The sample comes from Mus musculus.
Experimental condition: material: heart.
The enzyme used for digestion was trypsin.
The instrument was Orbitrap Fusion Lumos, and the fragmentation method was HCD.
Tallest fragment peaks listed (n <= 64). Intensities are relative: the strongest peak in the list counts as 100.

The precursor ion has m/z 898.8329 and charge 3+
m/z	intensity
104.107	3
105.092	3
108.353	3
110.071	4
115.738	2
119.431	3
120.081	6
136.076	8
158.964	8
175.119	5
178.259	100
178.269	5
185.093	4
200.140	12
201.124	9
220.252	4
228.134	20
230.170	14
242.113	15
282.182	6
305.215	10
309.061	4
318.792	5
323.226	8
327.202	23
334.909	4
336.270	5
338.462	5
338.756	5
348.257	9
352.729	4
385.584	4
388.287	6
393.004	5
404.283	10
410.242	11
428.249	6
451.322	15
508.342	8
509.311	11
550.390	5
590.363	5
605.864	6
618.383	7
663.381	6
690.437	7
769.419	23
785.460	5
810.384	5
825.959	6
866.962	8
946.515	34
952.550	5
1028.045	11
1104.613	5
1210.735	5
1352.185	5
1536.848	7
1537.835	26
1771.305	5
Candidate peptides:
1. NLVTVLYPSGIPDDQLQAYRK[TMTpro] | confident
Elemental formula: C116[13C]7H197N29[15N]2O36; Matched intensity: 47%; Bonds covered: 10 of 20; Source protein: Ufm1-specific protease 2 (Ufsp2, Q99K23); Protein's organism: Mus musculus; Observed mass: 2693.477 Da; Order taken from the database: N1-L2, V5-L6, P8-G10, P12-D13, Q15-R20
Fragment annotation: 451.322: y1 +K[TMTpro], 1210.735: y7, 605.864: y7 2+, 663.381: y8 2+ +D, 1537.835: y10 +PD, 769.419: y10 2+, 825.959: y11 2+ +I, 946.515: y14 2+ +PSG, 1028.045: y15 2+ +Y, 228.134: b2 +NL, 327.202: b3 +V, 428.249: b4 +T, 952.550: y5-NH3, 410.242: b4-H2O, 509.311: b5-H2O, 785.460: b7-H2O, 200.140: a2, 185.093: int PS, 201.124: int VT, 242.113: int PSG, 136.076: imm Y, 305.215: tag ion